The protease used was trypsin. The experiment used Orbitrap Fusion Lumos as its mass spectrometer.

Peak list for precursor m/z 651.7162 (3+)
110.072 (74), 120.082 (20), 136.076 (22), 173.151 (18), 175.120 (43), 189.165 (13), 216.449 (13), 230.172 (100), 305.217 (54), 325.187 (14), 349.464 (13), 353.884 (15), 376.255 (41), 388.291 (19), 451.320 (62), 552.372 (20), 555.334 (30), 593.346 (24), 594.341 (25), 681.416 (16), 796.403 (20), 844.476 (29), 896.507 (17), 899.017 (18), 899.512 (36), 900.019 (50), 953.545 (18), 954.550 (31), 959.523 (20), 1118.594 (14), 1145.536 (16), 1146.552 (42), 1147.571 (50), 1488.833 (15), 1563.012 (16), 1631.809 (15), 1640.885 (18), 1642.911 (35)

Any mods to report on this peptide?
Yes. Modification entry: a TMTpro tag on the N-terminus, a TMTpro tag on K3 and a TMTpro tag on K8.

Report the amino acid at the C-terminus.
Lysine, symbol K.

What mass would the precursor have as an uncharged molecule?
1952.127 Da; that is (m/z − 1.00728) times 3.

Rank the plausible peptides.
[+304.2071]-AWK[+304.2071]DYETK[+304.2071]
Reliability: almost certain
Next best: none close

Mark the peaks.
451.320 y1, 305.217 tag ion, 376.255 b1, 555.334 b4²⁺, 844.476 y4, 136.076 imm(Y), 552.372 y2, 959.523 y5, 681.416 y3

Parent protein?
Arf-GAP with SH3 domain, ANK repeat and PH domain-containing protein 1 (Asap1, Q9QWY8), residues 169 to 176; number of other genes with the same peptide: 1.

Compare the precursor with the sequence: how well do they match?
With a calculated m/z of 651.7136, the error comes to +4.0 ppm.